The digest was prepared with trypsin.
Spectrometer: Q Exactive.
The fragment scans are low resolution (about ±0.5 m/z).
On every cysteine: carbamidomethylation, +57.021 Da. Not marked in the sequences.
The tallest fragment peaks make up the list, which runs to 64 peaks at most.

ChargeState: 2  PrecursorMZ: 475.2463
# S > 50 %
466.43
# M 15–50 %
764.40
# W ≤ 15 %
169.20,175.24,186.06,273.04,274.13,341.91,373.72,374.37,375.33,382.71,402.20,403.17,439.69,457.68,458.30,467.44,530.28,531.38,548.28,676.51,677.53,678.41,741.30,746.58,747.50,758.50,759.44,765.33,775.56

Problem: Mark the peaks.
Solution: y1 (175.24), b2 (186.06), b3 (273.04), y2 (274.13), y6-H2O++ (373.72), y6++ (382.71), y3 (402.20), y7++ (439.69), parent-H2O++ (466.43), y4 (530.28), y4 13C (531.38), b5 (548.28), y5 (677.53), y5 13C (678.41), b7-NH3 (758.50), b7-NH3 13C (759.44), y6 (764.40), y6 13C (765.33)

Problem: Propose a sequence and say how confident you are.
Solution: ANSFQQVR
Match confidence: 99%